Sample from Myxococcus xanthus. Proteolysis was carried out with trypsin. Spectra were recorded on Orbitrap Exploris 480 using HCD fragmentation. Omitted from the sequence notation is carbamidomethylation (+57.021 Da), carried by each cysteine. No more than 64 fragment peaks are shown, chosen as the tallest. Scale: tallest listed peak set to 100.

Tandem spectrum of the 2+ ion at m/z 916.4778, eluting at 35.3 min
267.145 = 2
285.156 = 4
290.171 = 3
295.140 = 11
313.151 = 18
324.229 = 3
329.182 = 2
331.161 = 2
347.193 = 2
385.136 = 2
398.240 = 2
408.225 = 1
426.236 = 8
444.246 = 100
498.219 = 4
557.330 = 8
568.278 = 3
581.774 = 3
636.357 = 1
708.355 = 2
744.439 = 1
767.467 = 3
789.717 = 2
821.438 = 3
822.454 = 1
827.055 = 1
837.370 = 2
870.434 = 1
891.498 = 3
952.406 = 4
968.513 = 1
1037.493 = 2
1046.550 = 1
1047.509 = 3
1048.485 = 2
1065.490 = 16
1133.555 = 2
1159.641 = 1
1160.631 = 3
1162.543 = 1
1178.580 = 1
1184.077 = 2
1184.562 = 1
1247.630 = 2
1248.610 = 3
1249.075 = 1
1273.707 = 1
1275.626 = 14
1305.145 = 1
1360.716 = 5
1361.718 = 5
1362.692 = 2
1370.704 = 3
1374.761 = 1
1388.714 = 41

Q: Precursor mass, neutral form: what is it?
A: 1830.941 Da = 2 × (m/z − 1.00728).

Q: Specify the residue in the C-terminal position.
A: Leucine or isoleucine, symbol L/I.

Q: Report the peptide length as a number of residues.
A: Residue count: 17.

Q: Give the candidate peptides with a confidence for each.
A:
* KYEFPGDDIPIIPGSAL (prob. 99%)

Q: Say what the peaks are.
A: 290.171 = y3; 313.151 = int PGSA; 324.229 = int IPI; 329.182 = y4-H2O; 347.193 = y4; 385.136 = int PGDD; 426.236 = y5-H2O; 444.246 = y5; 498.219 = int PGDDI; 557.330 = y6; 568.278 = b4; 581.774 = b10^2+; 767.467 = y8; 837.370 = b7; 952.406 = b8; 1037.493 = a9; 1065.490 = b9; 1162.543 = b10; 1247.630 = a11; 1275.626 = b11; 1360.716 = a12; 1361.718 = a12 isotope; 1370.704 = b12-H2O; 1388.714 = b12

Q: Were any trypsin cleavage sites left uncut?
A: The chain stayed uncut after K1, which makes 1.